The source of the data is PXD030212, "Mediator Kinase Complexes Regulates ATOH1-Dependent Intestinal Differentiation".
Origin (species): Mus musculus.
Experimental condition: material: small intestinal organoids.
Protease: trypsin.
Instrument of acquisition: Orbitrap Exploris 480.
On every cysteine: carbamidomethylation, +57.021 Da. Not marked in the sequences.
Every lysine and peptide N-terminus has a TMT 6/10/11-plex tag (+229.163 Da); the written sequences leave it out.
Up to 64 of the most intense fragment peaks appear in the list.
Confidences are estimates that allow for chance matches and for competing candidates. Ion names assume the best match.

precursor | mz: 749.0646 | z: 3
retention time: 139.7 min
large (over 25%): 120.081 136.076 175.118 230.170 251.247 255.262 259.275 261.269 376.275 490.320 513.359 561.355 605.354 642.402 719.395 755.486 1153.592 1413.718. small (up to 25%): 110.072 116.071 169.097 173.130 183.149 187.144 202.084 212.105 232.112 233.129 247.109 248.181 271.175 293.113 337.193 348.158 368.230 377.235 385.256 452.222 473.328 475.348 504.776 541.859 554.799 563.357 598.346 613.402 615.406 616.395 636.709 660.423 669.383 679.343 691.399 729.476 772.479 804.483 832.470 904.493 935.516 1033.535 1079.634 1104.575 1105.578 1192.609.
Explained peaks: 175.118 y(1)+ +R | 935.516 y(7)+ | 1153.592 y(9)+ +SM | 1413.718 y(11)+ +PY | 377.235 b(1)+ +F | 490.320 b(2)+ +I | 605.354 b(3)+ +D | 719.395 b(4)+ +N | 832.470 b(5)+ +I | 271.175 y(2)-NH3+ | 691.399 a(4)+ | 804.483 a(5)+ | 120.081 immonium F | 136.076 immonium Y | 230.170 cleaved tag
Top hit: FIDNIPYSMEYEILIR (confidence 0.99)
Mods: only the fixed ones | Calculated mass: 2244.1703 Da | Mass error: +0.7 ppm | Backbone bonds with an ion: 8 of 15 | From protein: Laminin subunit beta-1 (Lamb1, P02469) | Organism: Mus musculus | Observed mass: 2244.172 Da | Termini: one end was not made by the enzyme | Order taken from the database: P6-Y7, S8-M9, E10-I15